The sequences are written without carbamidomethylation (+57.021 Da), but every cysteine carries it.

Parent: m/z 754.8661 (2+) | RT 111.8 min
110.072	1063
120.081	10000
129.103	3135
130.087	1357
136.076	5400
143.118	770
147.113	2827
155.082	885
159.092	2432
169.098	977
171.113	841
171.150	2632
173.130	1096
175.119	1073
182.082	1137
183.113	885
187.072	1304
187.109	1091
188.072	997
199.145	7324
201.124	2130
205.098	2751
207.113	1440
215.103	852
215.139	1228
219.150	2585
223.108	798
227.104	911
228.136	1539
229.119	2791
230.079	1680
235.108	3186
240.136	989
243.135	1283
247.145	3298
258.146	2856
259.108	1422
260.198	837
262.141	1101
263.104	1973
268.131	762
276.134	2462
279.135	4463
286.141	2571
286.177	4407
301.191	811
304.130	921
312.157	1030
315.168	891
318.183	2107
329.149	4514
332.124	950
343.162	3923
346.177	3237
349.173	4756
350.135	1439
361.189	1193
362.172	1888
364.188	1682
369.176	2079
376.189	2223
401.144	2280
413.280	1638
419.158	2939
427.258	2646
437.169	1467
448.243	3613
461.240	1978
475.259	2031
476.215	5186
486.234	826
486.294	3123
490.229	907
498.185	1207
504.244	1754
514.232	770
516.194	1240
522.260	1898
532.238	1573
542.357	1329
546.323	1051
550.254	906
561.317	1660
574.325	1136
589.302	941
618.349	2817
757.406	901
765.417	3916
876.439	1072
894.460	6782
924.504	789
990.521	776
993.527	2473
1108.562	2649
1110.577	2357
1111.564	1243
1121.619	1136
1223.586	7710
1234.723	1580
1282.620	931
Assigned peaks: 120.081 is F immonium, 129.103 is y1-H2O, 130.087 is y1-NH3, 147.113 is y1, 258.146 is a3, 262.141 is y2, 268.131 is b3-H2O, 286.141 is b3, 318.183 is int(FGI), 349.173 is y3, 376.189 is int(VEF), 448.243 is y4, 498.185 is b5-H2O, 516.194 is b5, 618.349 is y6, 765.417 is y7, 894.460 is y8, 993.527 is y9, 1108.562 is y10, 1223.586 is y11
Putative peptide: DGIDDVEFGIVSDK - confident, 99%
Mods: none; Elemental formula: C65H101N15O26; Mass error: +8.9 ppm; Cleavages seen: 10 of 13; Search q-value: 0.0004; Protein match: Protein disulfide-isomerase (NEMVEDRAFT_v1g118540, A7SHH5); Position in protein: 173-186; Order not shown by the fragments: D1-I3, G9-I10

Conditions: Sampled organism(s): Nematostella vectensis. Sample details: material: whole polyps (3 females pooled); strain: North Carolina population; treatment: control (20 °C, normal conditions). Protease: trypsin. MS instrument: Q Exactive | fragmentation: HCD.